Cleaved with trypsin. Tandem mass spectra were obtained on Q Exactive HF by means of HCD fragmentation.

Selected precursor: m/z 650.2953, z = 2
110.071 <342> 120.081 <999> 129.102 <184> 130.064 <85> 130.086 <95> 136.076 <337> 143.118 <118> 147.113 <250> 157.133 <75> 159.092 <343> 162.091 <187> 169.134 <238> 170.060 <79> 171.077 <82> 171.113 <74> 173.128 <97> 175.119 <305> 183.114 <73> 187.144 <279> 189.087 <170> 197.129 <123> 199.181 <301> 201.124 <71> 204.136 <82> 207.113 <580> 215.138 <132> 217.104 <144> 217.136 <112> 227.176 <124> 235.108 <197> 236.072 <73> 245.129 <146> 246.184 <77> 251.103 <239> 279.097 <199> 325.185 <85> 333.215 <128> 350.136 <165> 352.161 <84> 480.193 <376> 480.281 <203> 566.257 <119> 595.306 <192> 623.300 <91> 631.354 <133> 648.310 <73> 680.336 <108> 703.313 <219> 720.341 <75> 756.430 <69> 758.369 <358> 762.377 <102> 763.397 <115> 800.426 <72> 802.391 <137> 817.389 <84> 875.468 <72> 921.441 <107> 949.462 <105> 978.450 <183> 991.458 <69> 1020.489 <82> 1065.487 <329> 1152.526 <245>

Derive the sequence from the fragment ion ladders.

The precursor has m/z 650.2953 and charge 2+, which gives a neutral mass of 1298.576 Da.

The y series is read from the C-terminus and starts from water plus a proton (19.018):
y1 147.113: +128.095 = K
y2 246.184: +99.071 = V
y3 333.215: +87.031 = S
y4 480.281: +147.066 = F
y5 595.306: +115.025 = D
y6 758.369: +163.063 = Y
y7 921.441: +163.072 = Y
y8 978.450: +57.009 = G
y9 1065.487: +87.037 = S
y10 1152.526: +87.039 = S
From the last y ion to the whole peptide (MH+): 147.06 = F

Calculated mass 1298.582 Da; matched peptide FSSGYYDFSVK.

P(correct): 99%
Ions assigned: 120.081 is immonium F | 129.102 is y1-H2O | 130.086 is y1-NH3 | 136.076 is immonium Y | 147.113 is y1 | 207.113 is a2 | 235.108 is b2 | 246.184 is y2 | 333.215 is y3 | 350.136 is internal DFS | 480.281 is y4 | 595.306 is y5 | 758.369 is y6 | 921.441 is y7 | 978.450 is y8 | 1065.487 is y9 | 1152.526 is y10